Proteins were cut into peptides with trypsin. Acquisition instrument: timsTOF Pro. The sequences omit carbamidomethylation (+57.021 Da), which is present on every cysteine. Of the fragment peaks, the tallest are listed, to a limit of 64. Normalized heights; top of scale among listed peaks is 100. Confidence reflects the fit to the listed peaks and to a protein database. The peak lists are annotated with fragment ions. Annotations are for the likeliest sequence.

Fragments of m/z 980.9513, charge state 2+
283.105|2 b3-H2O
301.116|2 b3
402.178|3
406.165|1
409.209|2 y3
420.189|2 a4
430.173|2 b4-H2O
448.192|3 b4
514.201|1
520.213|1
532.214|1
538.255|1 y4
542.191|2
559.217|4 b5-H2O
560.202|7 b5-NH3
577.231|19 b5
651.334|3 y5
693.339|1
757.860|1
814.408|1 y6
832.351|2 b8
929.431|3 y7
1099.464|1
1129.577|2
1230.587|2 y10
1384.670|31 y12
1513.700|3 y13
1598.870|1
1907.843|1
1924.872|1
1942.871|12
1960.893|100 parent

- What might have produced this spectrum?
  - EGNFEPGTTVDYIEDFK	very high

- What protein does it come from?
  V-type proton ATPase subunit C (AM587_10008001, W2KDU1), residues 261 to 277 (shared; other genes: 1).

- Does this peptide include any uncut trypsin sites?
  No missed sites.

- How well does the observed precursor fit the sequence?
  m/z (calc) = 980.9442; error = +7.3 ppm.

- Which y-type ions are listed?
  y3, y4, y5, y6, y7, y10, y12 and y13.